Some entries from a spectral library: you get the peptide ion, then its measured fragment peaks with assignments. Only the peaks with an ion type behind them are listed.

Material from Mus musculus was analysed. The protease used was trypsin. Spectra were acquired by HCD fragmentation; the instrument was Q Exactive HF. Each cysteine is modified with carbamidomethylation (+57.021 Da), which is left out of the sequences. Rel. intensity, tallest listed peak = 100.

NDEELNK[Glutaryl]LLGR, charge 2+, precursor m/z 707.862
102.055 <34> [immonium E], 175.118 <34> [y1], 202.082 <22> [a2], 213.050 <20> [b2-NH3], 230.077 <79> [b2], 232.140 <100> [y2],
345.224 <59> [y3], 357.176 <15> [internal ELN], 359.117 <36> [b3], 374.117 <13> [internal DEE], 458.308 <55> [y4], 470.260 <16> [internal LNK[Glutaryl]],
488.161 <15> [b4], 700.435 <39> [y5], 814.476 <79> [y6], 927.559 <81> [y7], 1056.605 <45> [y8], 1185.639 <20> [y9]
P(correct): 90%